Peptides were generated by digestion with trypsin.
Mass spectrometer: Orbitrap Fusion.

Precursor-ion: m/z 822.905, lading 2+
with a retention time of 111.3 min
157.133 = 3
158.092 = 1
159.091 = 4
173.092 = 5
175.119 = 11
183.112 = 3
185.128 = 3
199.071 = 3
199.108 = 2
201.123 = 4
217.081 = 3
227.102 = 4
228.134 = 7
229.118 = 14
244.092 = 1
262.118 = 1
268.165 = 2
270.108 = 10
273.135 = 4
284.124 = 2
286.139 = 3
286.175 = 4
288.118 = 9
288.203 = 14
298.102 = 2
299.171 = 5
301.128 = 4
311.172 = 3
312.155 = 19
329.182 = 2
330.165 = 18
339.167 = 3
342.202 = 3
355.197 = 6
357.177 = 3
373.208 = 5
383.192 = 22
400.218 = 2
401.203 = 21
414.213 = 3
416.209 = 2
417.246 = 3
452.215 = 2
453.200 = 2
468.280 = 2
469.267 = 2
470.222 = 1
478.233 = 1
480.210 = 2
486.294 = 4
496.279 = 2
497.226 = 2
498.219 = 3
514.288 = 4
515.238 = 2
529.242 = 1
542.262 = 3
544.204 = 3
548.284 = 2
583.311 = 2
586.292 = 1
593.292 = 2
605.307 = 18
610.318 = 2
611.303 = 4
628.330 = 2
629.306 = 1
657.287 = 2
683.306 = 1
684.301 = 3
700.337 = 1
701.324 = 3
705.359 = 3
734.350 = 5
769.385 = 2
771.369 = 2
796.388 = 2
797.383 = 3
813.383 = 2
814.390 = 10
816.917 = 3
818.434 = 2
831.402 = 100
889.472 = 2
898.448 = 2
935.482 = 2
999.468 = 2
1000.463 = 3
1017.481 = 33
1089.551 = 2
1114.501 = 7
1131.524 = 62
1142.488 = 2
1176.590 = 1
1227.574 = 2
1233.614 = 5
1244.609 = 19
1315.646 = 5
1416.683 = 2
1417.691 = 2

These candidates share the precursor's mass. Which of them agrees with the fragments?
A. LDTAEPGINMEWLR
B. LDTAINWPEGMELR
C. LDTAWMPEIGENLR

Answer: B
The counts of b and y ions that match are 8 for A, 18 for B and 8 for C.

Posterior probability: 0.99
Explained peaks: 831.402: y7, 1131.524: y9, 1017.481: y8, 383.192: b4-H2O, 401.203: b4, 1244.609: y10, 312.155: b3-H2O, 605.307: y5, 330.165: b3, 288.203: y2, 229.118: b2, 175.119: y1, 814.390: prec-NH3²⁺, 270.108: int DTA-H2O, 288.118: int DTA, 1114.501: y9-NH3, 228.134: int IN, 173.092: int TA, 1315.646: y11, 373.208: a4, 299.171: int AIN, 734.350: y6, 301.128: int NW, 514.288: b5, 273.135: int NW-CO, 201.123: a2, 159.091: W immonium, 286.175: int TAI, 227.102: int PE, 486.294: a5, 611.303: b6-NH3, 185.128: int AI, 217.081: int DT, 797.383: b7-NH3, 199.071: int DT-H2O, 414.213: int INW, 417.246: y3, 544.204: int PEGME, 1000.463: y8-NH3, 157.133: int AI-CO, 999.468: y8-H2O, 628.330: b6, 657.287: int PEGMEL, 284.124: int PEG, 1417.691: y12 13C, 400.218: y3-NH3, 1416.683: y12, 548.284: y4, 268.165: int TAI-H2O, 496.279: b5-H2O, 199.108: int PE-CO, 416.209: y7²⁺, 610.318: b6-H2O, 1227.574: y10-NH3, 158.092: y1-NH3, 700.337: y12-NH3²⁺